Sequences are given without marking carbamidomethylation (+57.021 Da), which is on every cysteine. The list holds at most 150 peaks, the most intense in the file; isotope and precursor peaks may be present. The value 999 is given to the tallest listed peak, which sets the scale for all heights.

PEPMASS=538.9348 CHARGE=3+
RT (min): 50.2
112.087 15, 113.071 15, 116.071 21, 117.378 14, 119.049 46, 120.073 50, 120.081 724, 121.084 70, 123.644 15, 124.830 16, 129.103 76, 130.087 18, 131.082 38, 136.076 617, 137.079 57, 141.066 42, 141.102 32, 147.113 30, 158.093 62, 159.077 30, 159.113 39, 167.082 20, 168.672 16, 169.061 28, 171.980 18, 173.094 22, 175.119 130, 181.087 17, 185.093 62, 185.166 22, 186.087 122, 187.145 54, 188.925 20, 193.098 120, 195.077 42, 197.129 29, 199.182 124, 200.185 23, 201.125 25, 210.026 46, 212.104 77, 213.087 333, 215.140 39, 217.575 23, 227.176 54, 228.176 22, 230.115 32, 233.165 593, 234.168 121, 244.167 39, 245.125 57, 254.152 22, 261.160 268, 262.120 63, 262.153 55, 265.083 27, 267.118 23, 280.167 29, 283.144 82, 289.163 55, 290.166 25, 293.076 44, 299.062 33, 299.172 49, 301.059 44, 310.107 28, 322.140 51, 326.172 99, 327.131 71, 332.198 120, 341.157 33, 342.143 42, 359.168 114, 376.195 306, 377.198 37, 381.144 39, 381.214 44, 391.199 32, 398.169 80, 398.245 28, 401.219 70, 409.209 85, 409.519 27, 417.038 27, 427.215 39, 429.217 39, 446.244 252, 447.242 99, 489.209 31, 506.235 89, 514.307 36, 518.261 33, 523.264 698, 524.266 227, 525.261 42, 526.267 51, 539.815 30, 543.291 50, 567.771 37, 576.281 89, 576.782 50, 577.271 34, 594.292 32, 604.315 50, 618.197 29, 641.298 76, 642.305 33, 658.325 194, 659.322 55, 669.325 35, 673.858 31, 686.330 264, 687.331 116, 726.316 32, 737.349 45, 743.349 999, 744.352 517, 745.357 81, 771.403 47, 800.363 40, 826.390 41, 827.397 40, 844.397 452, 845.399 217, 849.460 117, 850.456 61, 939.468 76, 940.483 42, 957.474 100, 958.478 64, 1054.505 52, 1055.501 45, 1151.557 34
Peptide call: FIANPDLTGYFNSR - 99%
Modified residues: none | Monoisotopic mass: 1613.7838 Da | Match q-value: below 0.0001 | From protein: Cytochrome P450 (FUG_LOCUS179107, A0A4E9DU91) | Residues: 720-733 | Precursor neutral mass: 1613.783 Da | Stretches of unproven order: F1-I2
Peaks accounted for:
ion	m/z
y1	175.119
y2	262.153
y3	376.195
y4	523.264
y5	686.330
y6	743.349
y7	844.397
y8	957.474
b2	261.160
b3	332.198
b4	446.244
b5	543.291
b6	658.325
b7	771.403
y1-NH3	158.093
y2-NH3	245.125
y3-NH3	359.168
y4-NH3	506.235
y6-NH3	726.316
y7-H2O	826.390
y8-H2O	939.468
y9-H2O	1054.505
y10-H2O	1151.557
y10-H2O++	576.281
b4-NH3	429.217
b5-NH3	526.267
b6-NH3	641.298
a2	233.165
internal TG-CO	131.082
internal TG-H2O	141.066
internal TG	159.077
internal PD-CO	185.093
internal AN	186.087
internal LT-CO	187.145
internal LT-H2O	197.129
internal NP	212.104
internal PD	213.087
internal LT	215.140
internal FN	262.120
internal ANP	283.144
internal IAN	299.172
internal TGY	322.140
internal PDL	326.172
internal NPD	327.131
internal ANPD	398.169
imm(R-NH3)	112.087
imm(F)	120.081
imm(Y)	136.076
imm(F) 13C	121.084
imm(Y) 13C	137.079
a2 13C	234.168
y3 13C	377.198
y4 13C	524.266
y10-H2O++ 13C	576.782
b6-NH3 13C	642.305
b6 13C	659.322
y5 13C	687.331
y6 13C	744.352
y6 13C2	745.357
y7-H2O 13C	827.397
y7 13C	845.399
y8 13C	958.478
y9-H2O 13C	1055.501

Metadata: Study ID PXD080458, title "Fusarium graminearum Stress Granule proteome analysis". Taxonomy: Fusarium graminearum. The sample: extract: stress granule-enriched fraction. Digestion was done with trypsin. Which instrument? Q Exactive.